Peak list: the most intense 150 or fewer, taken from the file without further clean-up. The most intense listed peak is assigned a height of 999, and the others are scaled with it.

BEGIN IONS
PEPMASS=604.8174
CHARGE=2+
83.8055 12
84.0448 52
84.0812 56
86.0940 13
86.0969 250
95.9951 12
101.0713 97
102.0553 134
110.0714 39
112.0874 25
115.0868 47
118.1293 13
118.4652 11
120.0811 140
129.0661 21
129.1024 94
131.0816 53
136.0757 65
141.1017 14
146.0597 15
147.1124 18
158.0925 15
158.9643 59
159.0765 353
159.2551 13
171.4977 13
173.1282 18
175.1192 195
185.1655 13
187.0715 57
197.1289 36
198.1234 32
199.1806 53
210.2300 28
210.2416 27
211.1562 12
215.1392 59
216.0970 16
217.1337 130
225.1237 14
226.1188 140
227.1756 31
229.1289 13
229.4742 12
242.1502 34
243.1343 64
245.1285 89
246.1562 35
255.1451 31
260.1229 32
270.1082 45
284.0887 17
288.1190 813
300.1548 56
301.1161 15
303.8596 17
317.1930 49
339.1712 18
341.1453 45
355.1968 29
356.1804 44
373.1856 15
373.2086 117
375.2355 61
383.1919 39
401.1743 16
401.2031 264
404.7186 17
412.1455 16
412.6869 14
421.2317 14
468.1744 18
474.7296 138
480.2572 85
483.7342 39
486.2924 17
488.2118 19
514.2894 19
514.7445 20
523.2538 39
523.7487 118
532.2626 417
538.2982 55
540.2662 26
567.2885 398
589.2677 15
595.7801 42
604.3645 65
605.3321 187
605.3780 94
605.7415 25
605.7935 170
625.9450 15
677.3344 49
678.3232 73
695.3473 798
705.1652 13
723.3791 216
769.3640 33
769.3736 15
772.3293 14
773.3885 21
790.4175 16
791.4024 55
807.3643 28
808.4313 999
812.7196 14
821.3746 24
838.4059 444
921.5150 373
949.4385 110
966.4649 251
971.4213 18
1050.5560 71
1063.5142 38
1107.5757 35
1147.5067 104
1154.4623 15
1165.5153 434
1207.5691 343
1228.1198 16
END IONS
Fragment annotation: 84.0448 is imm. E-18, 86.0969 is imm. L/I, 101.0713 is imm. Q, 102.0553 is imm. E, 112.0874 is imm. R-17, 131.0816 is a2, 136.0757 is imm. Y, 158.0925 is y1-17, 159.0765 is b2, 175.1192 is y1, 187.0715 is internal GE, 199.1806 is internal II-28, 215.1392 is internal EI-28, 216.0970 is internal QS, 225.1237 is internal EI-18, 227.1756 is internal II, 229.1289 is y2-17, 242.1502 is internal IQ, 243.1343 is internal EI, 246.1562 is y2, 260.1229 is a3, 270.1082 is b3-18, 288.1190 is b3, 300.1548 is internal GEI, 317.1930 is y3, 339.1712 is y6-18^2, 373.2086 is a4, 383.1919 is b4-18, 401.2031 is b4, 404.7186 is y7^2, 480.2572 is y4, 486.2924 is a5, 514.2894 is b5, 567.2885 is y5, 677.3344 is y6-18, 678.3232 is y6-17, 695.3473 is y6, 790.4175 is y7-18, 791.4024 is y7-17, 808.4313 is y7, 921.5150 is y8, 1050.5560 is y9, 1107.5757 is y10
Suggested sequence: TGEIIQSYAAR
How sure: high, 99%
Modified residues: none; Elemental formula: C52H85N15O18; Theoretical neutral mass: 1207.6197 Da; Share of listed intensity explained: 54%; Bonds covered: 10 of 10; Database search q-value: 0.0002; Protein match: Putative glycosyltransferase family 2 (NVIE_011320, A0A060HIL1); Protein positions: 105-115; Species: Nitrososphaera viennensis; Precursor neutral mass: 1207.620 Da; Order taken from the database: none

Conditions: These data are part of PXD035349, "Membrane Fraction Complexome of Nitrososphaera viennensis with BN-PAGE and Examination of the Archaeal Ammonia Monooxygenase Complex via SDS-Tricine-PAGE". Species: Nitrososphaera viennensis EN76. Sample conditions: strain: EN76; material: membrane fraction; medium: freshwater medium with ammonium chloride and pyruvate; setting: continuous bioreactor culture; extract: n-dodecyl-beta-D-maltoside solubilised membrane proteins, gel bands. The protease used was trypsin. The data come from Q Exactive HF. The software merged each recognised isotope cluster into one peak at charge 1.